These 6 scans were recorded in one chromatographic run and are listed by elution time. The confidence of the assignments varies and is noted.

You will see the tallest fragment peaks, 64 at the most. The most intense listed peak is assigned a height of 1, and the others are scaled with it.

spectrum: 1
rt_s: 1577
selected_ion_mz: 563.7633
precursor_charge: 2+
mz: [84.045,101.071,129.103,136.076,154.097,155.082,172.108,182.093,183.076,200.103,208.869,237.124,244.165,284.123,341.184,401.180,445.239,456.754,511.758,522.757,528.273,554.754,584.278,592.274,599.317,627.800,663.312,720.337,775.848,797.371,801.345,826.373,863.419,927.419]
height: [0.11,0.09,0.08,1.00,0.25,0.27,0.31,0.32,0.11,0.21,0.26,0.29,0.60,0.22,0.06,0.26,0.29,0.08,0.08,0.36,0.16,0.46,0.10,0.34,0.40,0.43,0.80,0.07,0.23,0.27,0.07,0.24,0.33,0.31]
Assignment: AQTANEEHAR [speculative]
Annotated peaks:
84.045: imm E-18
101.071: imm Q
172.108: a2
182.093: b2-18
183.076: b2-17
200.103: b2
284.123: b3-17
554.754: precursor-18^2
826.373: y7
927.419: y8

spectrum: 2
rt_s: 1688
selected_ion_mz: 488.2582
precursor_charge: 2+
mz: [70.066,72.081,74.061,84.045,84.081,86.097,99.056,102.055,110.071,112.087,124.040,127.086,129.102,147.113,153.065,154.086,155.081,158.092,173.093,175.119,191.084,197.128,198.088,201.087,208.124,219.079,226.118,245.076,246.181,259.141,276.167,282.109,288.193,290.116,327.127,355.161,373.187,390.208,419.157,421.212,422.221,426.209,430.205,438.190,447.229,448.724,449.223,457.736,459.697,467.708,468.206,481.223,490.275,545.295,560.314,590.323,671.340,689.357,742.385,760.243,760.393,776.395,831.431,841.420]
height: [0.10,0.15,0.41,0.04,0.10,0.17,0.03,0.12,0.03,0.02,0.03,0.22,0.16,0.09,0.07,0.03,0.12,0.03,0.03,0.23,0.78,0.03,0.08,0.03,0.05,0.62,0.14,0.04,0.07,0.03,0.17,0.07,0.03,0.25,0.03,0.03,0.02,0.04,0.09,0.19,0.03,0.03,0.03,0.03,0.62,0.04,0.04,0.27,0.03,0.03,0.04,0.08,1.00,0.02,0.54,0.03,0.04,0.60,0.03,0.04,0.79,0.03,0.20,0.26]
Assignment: unidentified

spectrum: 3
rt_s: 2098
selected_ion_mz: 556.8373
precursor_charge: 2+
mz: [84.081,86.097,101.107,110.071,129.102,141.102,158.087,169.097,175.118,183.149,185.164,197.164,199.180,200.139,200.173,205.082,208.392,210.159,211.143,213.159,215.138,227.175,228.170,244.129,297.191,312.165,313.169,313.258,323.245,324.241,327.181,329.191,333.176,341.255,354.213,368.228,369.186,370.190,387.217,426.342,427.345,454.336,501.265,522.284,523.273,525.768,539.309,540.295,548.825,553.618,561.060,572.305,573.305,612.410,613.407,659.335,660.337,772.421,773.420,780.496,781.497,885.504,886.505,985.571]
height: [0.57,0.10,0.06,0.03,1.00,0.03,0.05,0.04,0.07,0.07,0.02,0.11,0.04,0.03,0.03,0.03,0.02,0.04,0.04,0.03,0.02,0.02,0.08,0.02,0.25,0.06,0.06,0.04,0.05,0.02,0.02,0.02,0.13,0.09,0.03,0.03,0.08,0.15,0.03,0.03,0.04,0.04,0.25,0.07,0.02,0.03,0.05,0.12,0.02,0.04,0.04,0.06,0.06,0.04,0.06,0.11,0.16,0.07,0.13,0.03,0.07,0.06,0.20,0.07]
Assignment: unidentified

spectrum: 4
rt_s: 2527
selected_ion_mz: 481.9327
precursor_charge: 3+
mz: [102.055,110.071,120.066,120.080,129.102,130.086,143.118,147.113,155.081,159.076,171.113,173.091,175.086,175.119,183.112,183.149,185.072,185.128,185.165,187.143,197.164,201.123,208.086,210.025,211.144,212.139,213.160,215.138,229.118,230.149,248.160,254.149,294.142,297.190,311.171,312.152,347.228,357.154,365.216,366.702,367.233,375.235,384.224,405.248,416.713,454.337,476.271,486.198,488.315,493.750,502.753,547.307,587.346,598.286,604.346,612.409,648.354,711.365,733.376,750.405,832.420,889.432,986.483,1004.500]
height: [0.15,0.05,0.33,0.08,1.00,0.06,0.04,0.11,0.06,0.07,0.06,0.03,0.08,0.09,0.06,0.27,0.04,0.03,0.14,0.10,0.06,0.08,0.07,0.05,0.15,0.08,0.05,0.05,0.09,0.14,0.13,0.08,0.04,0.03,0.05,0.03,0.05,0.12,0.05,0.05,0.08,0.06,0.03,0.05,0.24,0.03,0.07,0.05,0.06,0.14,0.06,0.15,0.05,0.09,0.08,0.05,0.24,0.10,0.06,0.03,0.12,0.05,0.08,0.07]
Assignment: not identified

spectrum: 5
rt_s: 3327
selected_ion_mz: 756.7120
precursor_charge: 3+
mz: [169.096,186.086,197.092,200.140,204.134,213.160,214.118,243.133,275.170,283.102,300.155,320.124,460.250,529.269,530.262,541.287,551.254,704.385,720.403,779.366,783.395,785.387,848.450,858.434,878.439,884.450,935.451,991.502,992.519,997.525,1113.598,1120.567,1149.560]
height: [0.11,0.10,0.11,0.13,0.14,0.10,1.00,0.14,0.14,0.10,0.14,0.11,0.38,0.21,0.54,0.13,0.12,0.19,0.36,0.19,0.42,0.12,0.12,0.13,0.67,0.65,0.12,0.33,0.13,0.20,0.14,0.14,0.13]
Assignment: unassigned

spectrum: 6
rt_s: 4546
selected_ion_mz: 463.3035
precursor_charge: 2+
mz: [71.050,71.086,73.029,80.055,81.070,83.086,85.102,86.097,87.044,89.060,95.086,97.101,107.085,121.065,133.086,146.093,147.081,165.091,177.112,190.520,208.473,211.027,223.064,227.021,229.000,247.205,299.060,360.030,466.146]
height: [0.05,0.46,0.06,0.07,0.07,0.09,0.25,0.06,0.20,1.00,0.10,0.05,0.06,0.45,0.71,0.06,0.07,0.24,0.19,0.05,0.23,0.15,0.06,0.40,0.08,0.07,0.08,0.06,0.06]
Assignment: unknown

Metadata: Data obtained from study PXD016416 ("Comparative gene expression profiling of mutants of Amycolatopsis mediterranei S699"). Sample species: Amycolatopsis mediterranei S699. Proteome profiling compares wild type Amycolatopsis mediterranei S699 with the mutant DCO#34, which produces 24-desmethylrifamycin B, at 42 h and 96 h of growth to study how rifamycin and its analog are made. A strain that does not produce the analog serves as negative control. Experimental condition: material: cells. Protein digestion was performed with trypsin. Instrument | Q Exactive.